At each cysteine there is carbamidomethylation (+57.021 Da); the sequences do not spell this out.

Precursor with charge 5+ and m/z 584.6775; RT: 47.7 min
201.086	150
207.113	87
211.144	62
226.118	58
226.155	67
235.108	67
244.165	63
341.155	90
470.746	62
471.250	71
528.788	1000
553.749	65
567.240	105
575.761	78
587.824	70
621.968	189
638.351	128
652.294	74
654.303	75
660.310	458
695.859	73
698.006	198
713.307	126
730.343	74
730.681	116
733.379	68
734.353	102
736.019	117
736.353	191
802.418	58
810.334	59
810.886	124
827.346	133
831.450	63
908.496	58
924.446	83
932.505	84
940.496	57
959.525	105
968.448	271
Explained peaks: 226.155: b(2), 244.165: y(4)^2+, 528.788: y(9)-NH3^2+, 567.240: b(5)-NH3, 587.824: y(10)^2+, 621.968: y(16)^3+, 638.351: y(11)^2+, 660.310: y(17)^3+, 695.859: y(12)^2+, 698.006: y(18)^3+, 713.307: b(6), 730.343: parent^4+, 736.019: y(19)^3+, 736.353: y(19)^3+ isotope, 810.886: y(14)^2+, 827.346: b(7)
Proposed peptides: {"KPEDNENLDDKDDDTTRVDESLNIK via the M+1 peak": "90%"}
Modified residues: none
Molecular formula: C118H192N34O52
Explained intensity: 60%
Protein match: AT-rich interactive domain-containing protein 4B (ARID4B, Q4LE39)
Residues: 493-517
Measured neutral mass: 2918.351 Da (M+1 peak)
Order not shown by the fragments: K1-P2, E3-E6, D10-K11, T16-S21, L22-K25

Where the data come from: Origin (species): Homo sapiens. Recorded for this sample: strain: U2OS; treatment: hydroxyurea; time: 24 h; extract: His10-SUMO-2 conjugate purification (denaturing). Digestion enzyme: trypsin. Spectra were acquired by HCD fragmentation.